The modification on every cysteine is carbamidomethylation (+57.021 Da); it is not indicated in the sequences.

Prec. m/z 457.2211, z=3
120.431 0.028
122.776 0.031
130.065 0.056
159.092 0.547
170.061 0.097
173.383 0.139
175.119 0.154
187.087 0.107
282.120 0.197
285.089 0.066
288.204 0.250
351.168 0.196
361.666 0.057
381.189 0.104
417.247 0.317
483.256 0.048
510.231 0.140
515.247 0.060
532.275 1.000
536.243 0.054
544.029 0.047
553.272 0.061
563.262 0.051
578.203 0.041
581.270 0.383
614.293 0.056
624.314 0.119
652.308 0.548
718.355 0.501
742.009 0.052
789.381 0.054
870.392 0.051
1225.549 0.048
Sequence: SGHVEAAWDELR, 0.99
Modifications: none
Monoisotopic mass: 1368.6422 Da
Mass error: -0.6 ppm
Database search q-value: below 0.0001
Protein: Ribbon-helix-helix protein CopG domain-containing protein (FEAC_25430, A0A0D8FRE8)
Position in protein: 43-54
Species: Ferrimicrobium acidiphilum
Measured neutral mass: 1368.641 Da
Order taken from the database: S1-H3
Peak labels: 159.092 is W immonium; 175.119 is y1; 282.120 is b3; 288.204 is y2; 351.168 is y5-NH3++; 381.189 is b4; 417.247 is y3; 510.231 is b5; 515.247 is y4-NH3; 532.275 is y4; 553.272 is a6; 563.262 is b6-H2O; 581.270 is b6; 624.314 is a7; 652.308 is b7; 718.355 is y5

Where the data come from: Source organism: Ferrimicrobium acidiphilum DSM 19497. The sample was digested using trypsin. The measurements used Orbitrap Fusion as the mass spectrometer and HCD for fragmentation.